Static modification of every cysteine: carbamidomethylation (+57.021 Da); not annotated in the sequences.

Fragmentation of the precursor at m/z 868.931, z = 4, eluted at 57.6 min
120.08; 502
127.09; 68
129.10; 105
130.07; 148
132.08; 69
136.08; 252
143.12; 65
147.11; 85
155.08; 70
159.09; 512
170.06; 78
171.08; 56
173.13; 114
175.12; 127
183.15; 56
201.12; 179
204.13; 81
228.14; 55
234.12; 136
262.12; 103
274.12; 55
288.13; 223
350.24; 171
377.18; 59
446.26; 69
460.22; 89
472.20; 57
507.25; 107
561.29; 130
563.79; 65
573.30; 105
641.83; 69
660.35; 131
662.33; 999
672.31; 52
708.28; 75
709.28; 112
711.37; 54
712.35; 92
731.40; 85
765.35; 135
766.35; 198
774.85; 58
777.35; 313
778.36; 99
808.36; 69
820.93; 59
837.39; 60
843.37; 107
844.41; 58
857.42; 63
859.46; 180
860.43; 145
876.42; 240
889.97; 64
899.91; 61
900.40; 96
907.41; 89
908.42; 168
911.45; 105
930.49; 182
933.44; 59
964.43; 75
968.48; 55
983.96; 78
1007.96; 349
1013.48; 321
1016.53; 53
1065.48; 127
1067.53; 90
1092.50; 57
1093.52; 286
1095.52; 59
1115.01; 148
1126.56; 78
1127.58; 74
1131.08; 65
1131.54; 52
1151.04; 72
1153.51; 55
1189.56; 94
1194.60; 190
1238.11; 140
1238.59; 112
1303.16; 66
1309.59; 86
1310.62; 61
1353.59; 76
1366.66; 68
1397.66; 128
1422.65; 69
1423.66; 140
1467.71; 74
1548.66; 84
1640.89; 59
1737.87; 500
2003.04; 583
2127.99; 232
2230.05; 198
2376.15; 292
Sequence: WSGPLSLQEVDEQ[+0.9840]PQHPLHVTYAGAAVDELGK
Confidence: likely
Could also be: WSGPLSLQEVDEQPQ[+0.9840]HPLHVTYAGAAVDELGK [unlikely]; WSGPLSLQ[+0.9840]EVDEQPQHPLHVTYAGAAVDELGK [unlikely]
Protein: Phosphatidylethanolamine-binding protein 1 (PEBP1, P30086)
Residues: 8-39
Observed mass: 3471.695 Da
Fragment annotation under the best match: 129.10 y1-H2O, 136.08 imm. Y, 147.11 y1, 159.09 imm. W, 204.13 y2, 274.12 b2, 446.26 y4, 472.20 internal QEVD, 561.29 y5, 660.35 y6, 711.37 y20+++, 731.40 y7, 820.93 y16++, 859.46 y9, 908.42 b16-NH3++, 911.45 y25+++, 930.49 y10, 1013.48 b18-NH3++, 1131.08 y21++, 1131.54 b20-NH3++, 1194.60 y12, 1238.11 y23++, 1366.66 y25++, 1640.89 y16, 2003.04 y19, 2376.15 y22

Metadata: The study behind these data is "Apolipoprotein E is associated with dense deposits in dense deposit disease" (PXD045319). Taxonomy: Homo sapiens. Conditions of this sample: material: laser-microdissected glomeruli (FFPE kidney biopsy). The peptides come from proteins digested with trypsin.